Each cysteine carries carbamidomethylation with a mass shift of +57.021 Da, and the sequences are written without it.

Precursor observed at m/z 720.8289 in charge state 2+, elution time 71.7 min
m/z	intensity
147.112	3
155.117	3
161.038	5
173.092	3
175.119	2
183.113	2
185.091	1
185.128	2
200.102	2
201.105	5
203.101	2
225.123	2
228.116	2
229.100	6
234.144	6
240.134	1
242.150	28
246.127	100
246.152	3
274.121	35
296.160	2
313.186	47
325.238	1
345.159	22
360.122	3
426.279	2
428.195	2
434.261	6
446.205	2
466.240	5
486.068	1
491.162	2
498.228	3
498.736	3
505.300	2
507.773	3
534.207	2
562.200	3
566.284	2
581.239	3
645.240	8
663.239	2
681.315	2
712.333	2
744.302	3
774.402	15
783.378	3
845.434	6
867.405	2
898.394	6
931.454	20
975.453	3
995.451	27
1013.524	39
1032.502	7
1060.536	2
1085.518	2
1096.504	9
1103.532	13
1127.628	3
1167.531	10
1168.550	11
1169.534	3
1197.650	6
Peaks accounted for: a2 246.127; b2 274.121; y9 995.451; b3 345.159; y9-64 931.454; y11-64 1103.532; y11 1167.531; y10 1096.504; y10-64 1032.502; y8 898.394; y4 434.261; y2 234.144; int(PDM(+15.99)MA) 562.200; y1 147.112; int(PDM(+15.99)) 360.122; y9^2+ 498.228; y7 783.378; int(AT) 173.092; int(PDM(+15.99)M) 491.162; b4-18 428.195; b4 446.205; int(IA) 185.128; y5 505.300
Match: CIATPDM(+15.99)MATVSK - 0.50; or CIATPDMM(+15.99)ATVSK - 0.50
The doubt is over which residue is modified.
Another precursor seems to contribute: LQALPAAPTTAQEK (2+), giving b2 242.150; b3 313.186; y7 774.402; y8 845.434; y10 1013.524; y12 1197.650

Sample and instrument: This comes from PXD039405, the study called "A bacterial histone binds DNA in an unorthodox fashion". Conditions of this sample: organism: Bdellovibrio bacteriovorus; material: cells; extract: whole cell extract; method: Q Exactive, HCD, 120 min gradient. Cleaved with trypsin. Fragmented using HCD.